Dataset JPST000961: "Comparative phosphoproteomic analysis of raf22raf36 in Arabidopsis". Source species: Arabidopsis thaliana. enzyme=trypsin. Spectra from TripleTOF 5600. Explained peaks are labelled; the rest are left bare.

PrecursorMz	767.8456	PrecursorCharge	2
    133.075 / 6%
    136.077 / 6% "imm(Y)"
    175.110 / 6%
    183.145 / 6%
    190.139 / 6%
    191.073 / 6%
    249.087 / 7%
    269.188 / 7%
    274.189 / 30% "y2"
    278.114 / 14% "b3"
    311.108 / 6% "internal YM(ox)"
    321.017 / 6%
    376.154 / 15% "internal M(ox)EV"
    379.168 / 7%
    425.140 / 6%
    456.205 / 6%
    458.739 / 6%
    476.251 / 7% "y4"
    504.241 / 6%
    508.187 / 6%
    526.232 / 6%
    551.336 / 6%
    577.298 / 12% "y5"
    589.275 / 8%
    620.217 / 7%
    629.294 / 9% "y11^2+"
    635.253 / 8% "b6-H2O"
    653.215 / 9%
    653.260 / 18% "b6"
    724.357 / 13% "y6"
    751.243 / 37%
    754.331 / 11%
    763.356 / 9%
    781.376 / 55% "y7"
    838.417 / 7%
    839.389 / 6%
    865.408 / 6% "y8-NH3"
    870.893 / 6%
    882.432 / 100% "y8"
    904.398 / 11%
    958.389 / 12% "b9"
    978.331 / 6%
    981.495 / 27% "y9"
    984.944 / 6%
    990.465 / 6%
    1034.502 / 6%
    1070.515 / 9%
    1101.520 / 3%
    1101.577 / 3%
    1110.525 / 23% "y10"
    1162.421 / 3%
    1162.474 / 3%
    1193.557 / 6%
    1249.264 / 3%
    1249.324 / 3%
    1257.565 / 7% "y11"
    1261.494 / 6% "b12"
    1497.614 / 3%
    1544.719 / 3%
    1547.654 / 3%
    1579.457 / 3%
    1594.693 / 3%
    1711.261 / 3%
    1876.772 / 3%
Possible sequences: {"GGYM(ox)EVTGFTSDVR": "99%"}
Modified residues: oxidation on M4
Chemical formula: C65H99N17O24S
Calculated monoisotopic mass: 1533.6770 Da
Mass error: -0.2 ppm
Intensity explained: 57%
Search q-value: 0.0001
Measured neutral mass: 1533.677 Da